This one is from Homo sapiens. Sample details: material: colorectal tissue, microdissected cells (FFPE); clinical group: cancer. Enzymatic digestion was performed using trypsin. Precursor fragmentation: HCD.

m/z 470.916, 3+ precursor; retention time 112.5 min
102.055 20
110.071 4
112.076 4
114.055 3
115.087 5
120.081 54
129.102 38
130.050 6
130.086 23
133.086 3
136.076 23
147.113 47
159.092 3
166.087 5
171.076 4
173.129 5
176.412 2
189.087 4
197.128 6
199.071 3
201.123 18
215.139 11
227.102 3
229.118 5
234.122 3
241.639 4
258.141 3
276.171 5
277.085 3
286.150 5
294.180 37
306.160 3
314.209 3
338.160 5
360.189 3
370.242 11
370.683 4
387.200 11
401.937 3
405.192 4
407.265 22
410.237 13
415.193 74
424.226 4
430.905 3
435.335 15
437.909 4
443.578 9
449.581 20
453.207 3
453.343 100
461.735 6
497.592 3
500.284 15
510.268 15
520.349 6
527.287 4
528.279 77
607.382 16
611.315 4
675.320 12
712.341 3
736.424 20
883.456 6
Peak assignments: 102.06 = immonium E, 120.08 = immonium F, 129.10 = y1-H2O, 130.09 = y1-NH3, 147.11 = y1, 173.13 = int SI-CO, 201.12 = int SI, 276.17 = y2-H2O, 277.09 = int M[Oxidation]E, 286.15 = b2, 294.18 = y2, 314.21 = int SIL, 338.16 = b5++, 387.20 = a3, 407.27 = y3, 415.19 = b3, 449.58 = precursor-CH4SO+++, 500.28 = a4, 510.27 = b4-H2O, 520.35 = y4, 528.28 = b4, 607.38 = y5, 611.32 = b5-CH4SO, 675.32 = b5, 736.42 = y6, 883.46 = y7
Proposed peptides:
- REEIM[Oxidation]ESILFK (secure, 99%)
Formula: C62H103N15O20S
Calculated mass: 1409.7225 Da
Intensity explained: 65%
Species: Homo sapiens
Measured neutral mass: 1409.726 Da
Order not shown by the fragments: R1-E2